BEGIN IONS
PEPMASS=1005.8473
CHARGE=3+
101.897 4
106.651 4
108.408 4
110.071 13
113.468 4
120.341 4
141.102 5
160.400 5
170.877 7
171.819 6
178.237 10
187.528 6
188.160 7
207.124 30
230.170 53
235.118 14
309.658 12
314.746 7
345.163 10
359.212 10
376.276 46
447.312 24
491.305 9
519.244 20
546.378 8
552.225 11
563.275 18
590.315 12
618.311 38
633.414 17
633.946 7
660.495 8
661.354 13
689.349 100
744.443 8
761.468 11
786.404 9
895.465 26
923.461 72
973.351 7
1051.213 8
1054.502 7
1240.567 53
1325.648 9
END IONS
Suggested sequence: [TMT6plex]-EC[Carbamidomethyl]VAPHMADIGSVTSSASGPAQSVAK[TMT6plex] - firm, 99%
Theoretical neutral mass: 3014.5207 Da
Precursor error: -0.2 ppm
Intensity explained: 81%
Backbone bonds with an ion: 14 of 25
Species: Homo sapiens
Residues whose order the peaks leave open: I10-A21
Fragment annotation:
689.349	b4
923.461	b6
1240.567	b9
230.170	intact tag
376.276	y1
618.311	b3
207.124	internal PH-CO
895.465	a6
447.312	y2
519.244	b2
563.275	b8²⁺
633.414	y4
235.118	internal PH
110.071	Imm-H
661.354	a4
590.315	a3
761.468	y5
552.225	internal PHMAD
359.212	b1
786.404	b5
744.443	y5-NH3
546.378	y3
1054.502	b7

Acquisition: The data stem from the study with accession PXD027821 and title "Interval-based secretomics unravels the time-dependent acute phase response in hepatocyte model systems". The sample analysed here came from Homo sapiens. Sample details: material: secretome (cell culture supernatant). Protease for the digest: trypsin. Instrument for these spectra: Q Exactive.